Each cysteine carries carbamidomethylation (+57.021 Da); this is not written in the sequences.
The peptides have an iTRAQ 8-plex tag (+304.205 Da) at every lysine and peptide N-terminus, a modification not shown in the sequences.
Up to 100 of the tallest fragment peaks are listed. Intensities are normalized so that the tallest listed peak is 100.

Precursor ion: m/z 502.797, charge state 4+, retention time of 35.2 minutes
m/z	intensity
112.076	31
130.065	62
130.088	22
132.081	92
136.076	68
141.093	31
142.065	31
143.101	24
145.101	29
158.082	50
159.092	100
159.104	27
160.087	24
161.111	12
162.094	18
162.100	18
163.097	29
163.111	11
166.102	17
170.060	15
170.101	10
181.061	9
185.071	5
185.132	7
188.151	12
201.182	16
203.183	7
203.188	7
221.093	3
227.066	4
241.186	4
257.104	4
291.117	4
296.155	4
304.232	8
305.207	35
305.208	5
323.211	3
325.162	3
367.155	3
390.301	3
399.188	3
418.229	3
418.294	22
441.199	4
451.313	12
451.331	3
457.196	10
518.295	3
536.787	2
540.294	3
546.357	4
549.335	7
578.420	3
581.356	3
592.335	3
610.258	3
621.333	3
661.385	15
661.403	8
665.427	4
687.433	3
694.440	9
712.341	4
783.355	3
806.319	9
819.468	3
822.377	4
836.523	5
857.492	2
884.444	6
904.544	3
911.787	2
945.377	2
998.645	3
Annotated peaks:
451.313,y1 +K
998.645,y3 +DK
581.356,y4++ +Y
418.294,b1 +I
546.357,b2 +Q
661.385,b3 +D
390.301,a1
136.076,imm(Y)
159.092,imm(W)
Putative peptide: IQDWYDKK
Chance of being right: 98%
Other candidates: none in contention
Cleavages seen: 6 of 7; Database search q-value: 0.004; Order taken from the database: D6-K7

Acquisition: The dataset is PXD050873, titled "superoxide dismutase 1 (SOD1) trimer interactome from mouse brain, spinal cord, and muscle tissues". In terms of species, the sample is from Mus musculus. Recorded for this sample: genotype: wild type; material: skeletal muscle; extract: bead-bound proteins from SOD1 pull-down. The enzyme used for digestion was trypsin. Instrument of acquisition: 5800 TOF/TOF.